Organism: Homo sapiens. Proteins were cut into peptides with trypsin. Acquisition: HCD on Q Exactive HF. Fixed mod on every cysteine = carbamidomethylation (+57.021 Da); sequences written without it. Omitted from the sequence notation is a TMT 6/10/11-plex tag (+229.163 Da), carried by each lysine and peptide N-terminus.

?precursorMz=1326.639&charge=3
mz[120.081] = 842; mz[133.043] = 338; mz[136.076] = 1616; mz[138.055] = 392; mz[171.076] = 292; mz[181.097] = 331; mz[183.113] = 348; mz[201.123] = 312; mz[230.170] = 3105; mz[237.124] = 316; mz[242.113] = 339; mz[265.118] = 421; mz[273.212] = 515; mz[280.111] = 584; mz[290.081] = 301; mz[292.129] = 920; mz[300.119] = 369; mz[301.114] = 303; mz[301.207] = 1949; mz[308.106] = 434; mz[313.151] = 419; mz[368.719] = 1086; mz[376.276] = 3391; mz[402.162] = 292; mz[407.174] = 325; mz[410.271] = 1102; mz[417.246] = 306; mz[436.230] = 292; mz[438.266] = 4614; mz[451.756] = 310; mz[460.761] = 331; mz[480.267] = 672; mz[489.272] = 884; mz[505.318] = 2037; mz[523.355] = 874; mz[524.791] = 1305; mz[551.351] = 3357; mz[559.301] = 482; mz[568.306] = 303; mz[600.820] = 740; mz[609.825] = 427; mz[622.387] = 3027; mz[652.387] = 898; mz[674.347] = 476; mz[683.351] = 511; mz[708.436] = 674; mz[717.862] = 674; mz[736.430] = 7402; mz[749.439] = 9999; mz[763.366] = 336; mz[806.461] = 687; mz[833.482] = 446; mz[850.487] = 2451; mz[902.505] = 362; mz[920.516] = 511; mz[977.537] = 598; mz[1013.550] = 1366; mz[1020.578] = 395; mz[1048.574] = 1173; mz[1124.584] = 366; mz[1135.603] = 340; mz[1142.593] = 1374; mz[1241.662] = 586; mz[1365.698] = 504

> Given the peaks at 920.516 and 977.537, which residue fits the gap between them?
The difference is 57.021, which corresponds to glycine (G), residue mass 57.021.

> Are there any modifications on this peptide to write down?
No reportable modification.

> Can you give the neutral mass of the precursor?
From (m/z − 1.00728) × 3 we get 3976.895 Da.

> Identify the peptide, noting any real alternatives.
AHIANPSGASTECFVTDNADGTYQVEYTPFEK
Assignment confidence: confident
Alternatives: none

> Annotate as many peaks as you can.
[(376.276, "y1"), (505.318, "y2"), (652.387, "y3"), (749.439, "y4"), (850.487, "y5"), (1013.550, "y6"), (1142.593, "y7"), (1241.662, "y8"), (301.207, "b1"), (438.266, "b2"), (551.351, "b3"), (622.387, "b4"), (736.430, "b5"), (368.719, "b5 2+"), (833.482, "b6"), (417.246, "b6 2+"), (920.516, "b7"), (460.761, "b7 2+"), (977.537, "b8"), (489.272, "b8 2+"), (1048.574, "b9"), (524.791, "b9 2+"), (1135.603, "b10"), (568.306, "b10 2+"), (1365.698, "b12"), (683.351, "b12 2+"), (763.366, "b13 2+"), (1124.584, "y7-H2O"), (902.505, "b7-H2O"), (451.756, "b7-H2O 2+"), (480.267, "b8-H2O 2+"), (559.301, "b10-H2O 2+"), (609.825, "b11-H2O 2+"), (674.347, "b12-H2O 2+"), (273.212, "a1"), (410.271, "a2"), (523.355, "a3"), (708.436, "a5"), (1020.578, "a9"), (183.113, "int VT-H2O"), (201.123, "int VT"), (237.124, "int TY-CO"), (242.113, "int PSG"), (265.118, "int TY"), (280.111, "int CF-CO"), (290.081, "int EC"), (292.129, "int YQ"), (301.114, "int DNA"), (308.106, "int CF"), (313.151, "int PSGA"), (402.162, "int TDNA"), (407.174, "int CFV"), (436.230, "int HIAN"), (120.081, "imm F"), (133.043, "imm C(cam)"), (136.076, "imm Y"), (230.170, "whole tag")]